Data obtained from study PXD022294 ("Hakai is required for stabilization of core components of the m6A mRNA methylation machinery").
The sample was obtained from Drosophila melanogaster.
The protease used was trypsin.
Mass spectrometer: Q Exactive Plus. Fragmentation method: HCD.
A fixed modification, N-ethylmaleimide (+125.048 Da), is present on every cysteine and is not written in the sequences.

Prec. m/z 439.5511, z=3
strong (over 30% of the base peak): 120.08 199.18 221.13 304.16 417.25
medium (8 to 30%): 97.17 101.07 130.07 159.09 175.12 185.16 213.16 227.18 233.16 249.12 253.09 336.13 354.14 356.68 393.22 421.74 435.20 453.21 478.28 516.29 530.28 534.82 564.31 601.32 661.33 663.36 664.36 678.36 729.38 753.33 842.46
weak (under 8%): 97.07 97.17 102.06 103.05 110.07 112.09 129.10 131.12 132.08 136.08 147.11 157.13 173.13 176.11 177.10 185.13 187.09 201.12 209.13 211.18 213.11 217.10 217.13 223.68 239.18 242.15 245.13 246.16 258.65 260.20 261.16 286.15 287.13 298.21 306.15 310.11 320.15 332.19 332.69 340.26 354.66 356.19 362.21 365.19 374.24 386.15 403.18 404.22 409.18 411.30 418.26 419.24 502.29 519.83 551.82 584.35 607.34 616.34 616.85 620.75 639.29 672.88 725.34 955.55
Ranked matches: {"DHTVWNFLER": "high"}
Mods: none | Precursor mass error: +0.4 ppm | Matched intensity: 33% | Source protein: Nonsense-mediated mRNA decay factor SMG8 (CG6729, Q9VKQ6) | Protein's organism: Drosophila melanogaster | Residues the ladder does not order: D1-H2
Peak labels: [(120.08, "immonium F"), (304.16, "y2"), (417.25, "y3"), (159.09, "immonium W"), (175.12, "y1"), (564.31, "y4"), (453.21, "b4"), (435.20, "b4-18"), (253.09, "b2"), (354.14, "b3"), (336.13, "b3-18"), (753.33, "b6"), (661.33, "y5-17"), (678.36, "y5"), (110.07, "immonium H"), (639.29, "b5"), (320.15, "b5(2+)"), (102.06, "immonium E"), (112.09, "immonium R-17"), (287.13, "y2-17"), (725.34, "a6"), (209.13, "y3(2+)"), (286.15, "y2-18")]
Probably mixed in: TFLLLQAHFAR [z=3] - y2 246.16, b2 249.12, b3 362.21, y3 393.22, y4 530.28, y5 601.32, y6 729.38, y7 842.46, y8 955.55